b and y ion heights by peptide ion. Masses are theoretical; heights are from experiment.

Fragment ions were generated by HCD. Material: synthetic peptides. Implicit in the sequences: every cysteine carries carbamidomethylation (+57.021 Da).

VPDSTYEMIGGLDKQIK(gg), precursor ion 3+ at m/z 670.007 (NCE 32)
peak(197.128, 13) [b2] peak(261.156, 81) [y1] peak(312.155, 7) [b3]
peak(374.240, 28) [y2] peak(399.187, 7) [b4] peak(429.756, 18) [y6++]
peak(458.267, 16) [y7++] peak(486.777, 9) [y8++] peak(500.235, 9) [b5]
peak(502.298, 8) [y3] peak(630.393, 17) [y4] peak(663.298, 15) [b6]
peak(745.420, 33) [y5] peak(792.341, 76) [b7] peak(817.890, 5) [b15++]
peak(858.504, 31) [y6] peak(874.432, 5) [b16++] peak(915.526, 48) [y7]
peak(923.382, 51) [b8] peak(954.972, 4) [y16++] peak(972.547, 100) [y8]
peak(1036.466, 5) [b9] peak(1085.631, 16) [y9] peak(1150.509, 6) [b11]
peak(1216.672, 5) [y10] peak(1378.620, 3) [b13]

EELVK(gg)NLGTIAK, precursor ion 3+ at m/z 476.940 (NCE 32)
peak(147.113, 22) [y1] peak(218.150, 40) [y2] peak(259.092, 21) [b2]
peak(301.697, 2) [y6++] peak(331.234, 15) [y3] peak(372.177, 9) [b3]
peak(432.282, 14) [y4] peak(479.788, 14) [y8++] peak(489.303, 100) [y5]
peak(529.322, 9) [y9++] peak(602.387, 30) [y6] peak(716.430, 33) [y7]
peak(958.568, 9) [y8]

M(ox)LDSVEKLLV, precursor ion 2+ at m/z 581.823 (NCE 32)
peak(118.086, 29) [y1] peak(231.170, 46) [y2] peak(261.127, 82) [b2]
peak(376.154, 44) [b3] peak(410.199, 10) [b7++] peak(463.186, 19) [b4]
peak(466.742, 32) [b8++] peak(472.349, 27) [y4] peak(562.254, 16) [b5]
peak(601.392, 26) [y5] peak(691.297, 45) [b6] peak(700.460, 10) [y6]
peak(787.492, 21) [y7] peak(819.392, 51) [b7] peak(902.519, 42) [y8]
peak(932.476, 100) [b8] peak(1015.603, 8) [y9] peak(1045.560, 14) [b9]

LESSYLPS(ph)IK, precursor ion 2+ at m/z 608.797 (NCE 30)
peak(147.113, 16) [y1] peak(243.134, 100) [b2] peak(260.197, 9) [y2]
peak(330.166, 12) [b3] peak(427.195, 6) [y3] peak(524.248, 39) [y4]
peak(580.261, 7) [b5] peak(637.332, 23) [y5] peak(800.395, 16) [y6]
peak(887.427, 18) [y7] peak(974.459, 96) [y8] peak(1103.502, 9) [y9]

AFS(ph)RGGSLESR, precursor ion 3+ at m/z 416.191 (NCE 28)
peak(175.119, 18) [y1] peak(219.113, 6) [b2] peak(252.642, 9) [y4++]
peak(262.151, 69) [y2] peak(391.194, 100) [y3] peak(431.230, 10) [y8++]
peak(504.278, 29) [y4] peak(514.730, 28) [y9++] peak(588.264, 2) [y10++]
peak(591.310, 12) [y5] peak(648.331, 5) [y6] peak(656.255, 2) [b6]
peak(705.353, 7) [y7] peak(743.287, 4) [b7]

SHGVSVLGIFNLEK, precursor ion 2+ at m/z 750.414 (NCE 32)
peak(147.113, 16) [y1] peak(225.098, 100) [b2] peak(276.155, 8) [y2]
peak(282.120, 56) [b3] peak(381.188, 30) [b4] peak(389.239, 8) [y3]
peak(468.220, 10) [b5] peak(503.282, 18) [y4] peak(567.289, 12) [b6]
peak(612.840, 4) [b12++] peak(650.351, 22) [y5] peak(680.373, 9) [b7]
peak(706.898, 14) [y13++] peak(737.394, 14) [b8] peak(763.435, 5) [y6]
peak(820.456, 27) [y7] peak(850.478, 16) [b9] peak(933.540, 27) [y8]
peak(997.547, 5) [b10] peak(1032.609, 10) [y9] peak(1111.589, 7) [b11]
peak(1119.641, 40) [y10] peak(1218.709, 10) [y11] peak(1224.674, 4) [b12]
peak(1275.731, 63) [y12]

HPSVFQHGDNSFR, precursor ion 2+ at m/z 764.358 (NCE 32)
peak(175.119, 8) [y1] peak(235.119, 100) [b2] peak(322.151, 2) [b3]
peak(322.187, 2) [y2] peak(409.219, 2) [y3] peak(416.688, 4) [y7++]
peak(421.219, 2) [b4] peak(480.718, 1) [y8++] peak(523.262, 28) [y4]
peak(554.252, 8) [y9++] peak(568.288, 2) [b5] peak(603.786, 5) [y10++]
peak(638.289, 17) [y5] peak(647.302, 12) [y11++] peak(695.311, 22) [y6]
peak(695.829, 69) [y12++] peak(832.370, 27) [y7] peak(960.428, 14) [y8]
peak(1005.454, 2) [b9] peak(1107.497, 24) [y9] peak(1206.565, 19) [y10]
peak(1293.597, 40) [y11] peak(1390.650, 21) [y12]

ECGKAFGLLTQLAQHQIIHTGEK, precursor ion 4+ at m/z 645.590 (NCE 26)
peak(147.113, 2) [y1] peak(290.081, 5) [b2] peak(333.177, 2) [y3]
peak(432.208, 8) [b8++] peak(434.225, 4) [y4] peak(458.921, 2) [y12+++]
peak(488.750, 9) [b9++] peak(501.607, 4) [y13+++] peak(531.788, 9) [y9++]
peak(535.290, 26) [y14+++] peak(539.273, 6) [b10++] peak(571.283, 9) [y5]
peak(572.985, 14) [y15+++] peak(595.817, 5) [y10++] peak(603.303, 5) [b11++]
peak(610.679, 1) [y16+++] peak(629.686, 2) [y17+++] peak(631.336, 50) [y11++]
peak(659.845, 2) [b12++] peak(684.367, 11) [y6] peak(687.878, 54) [y12++]
peak(750.324, 4) [b7] peak(751.907, 40) [y13++] peak(764.094, 16) [y21+++]
peak(797.452, 6) [y7] peak(802.431, 100) [y14++] peak(811.750, 2) [b22+++]
peak(817.437, 5) [y22+++] peak(858.973, 26) [y15++] peak(863.408, 20) [b8]
peak(891.951, 1) [b16++] peak(915.515, 1) [y16++] peak(925.510, 4) [y8]
peak(944.026, 4) [y17++] peak(976.492, 6) [b9] peak(1062.569, 2) [y9]
peak(1077.540, 1) [b10]

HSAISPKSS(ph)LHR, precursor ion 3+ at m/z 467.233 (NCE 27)
peak(175.119, 53) [y1] peak(225.098, 52) [b2] peak(296.135, 9) [b3]
peak(297.156, 6) [b6++] peak(312.178, 22) [y2] peak(361.203, 11) [b7++]
peak(404.719, 11) [b8++] peak(409.219, 25) [b4] peak(425.262, 18) [y3]
peak(452.724, 37) [y7++] peak(496.251, 85) [b5] peak(552.782, 10) [y9++]
peak(588.300, 46) [y10++] peak(613.290, 19) [b11++] peak(631.816, 100) [y11++]
peak(679.292, 24) [y5] peak(904.440, 8) [y7] peak(991.472, 9) [y8]

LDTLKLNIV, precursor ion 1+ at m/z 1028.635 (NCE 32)
peak(229.118, 15) [b2] peak(330.166, 100) [b3] peak(443.250, 32) [b4]
peak(571.345, 28) [b5] peak(586.392, 27) [y5] peak(684.429, 97) [b6]
peak(699.476, 5) [y6] peak(798.472, 60) [b7] peak(800.524, 9) [y7]
peak(911.556, 55) [b8]

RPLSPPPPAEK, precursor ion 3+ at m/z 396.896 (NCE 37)
peak(147.113, 8) [y1] peak(227.642, 1) [b4++] peak(254.161, 11) [b2]
peak(271.153, 2) [y5++] peak(276.155, 9) [y2] peak(319.679, 4) [y6++]
peak(347.193, 10) [y3] peak(367.245, 18) [b3] peak(444.245, 37) [y4]
peak(454.277, 100) [b4] peak(541.298, 49) [y5] peak(551.330, 1) [b5]
peak(638.351, 12) [y6] peak(735.404, 1) [y7]

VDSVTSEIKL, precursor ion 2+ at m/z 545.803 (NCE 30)
peak(132.102, 32) [y1] peak(215.103, 93) [b2] peak(260.197, 55) [y2]
peak(302.135, 39) [b3] peak(373.281, 19) [y3] peak(502.324, 5) [y4]
peak(589.356, 25) [y5] peak(690.403, 100) [y6] peak(789.472, 27) [y7]
peak(876.504, 95) [y8] peak(959.504, 5) [b9] peak(991.531, 59) [y9]

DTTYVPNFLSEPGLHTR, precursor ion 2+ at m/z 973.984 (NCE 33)
peak(175.119, 3) [y1] peak(217.082, 4) [b2] peak(276.167, 3) [y2]
peak(318.130, 19) [b3] peak(413.226, 5) [y3] peak(481.193, 15) [b4]
peak(580.261, 4) [b5] peak(583.331, 1) [y5] peak(680.384, 39) [y6]
peak(684.357, 14) [y12++] peak(733.891, 3) [y13++] peak(809.426, 5) [y7]
peak(896.458, 19) [y8] peak(1009.543, 11) [y9] peak(1156.611, 6) [y10]
peak(1270.654, 4) [y11] peak(1367.707, 100) [y12] peak(1466.775, 6) [y13]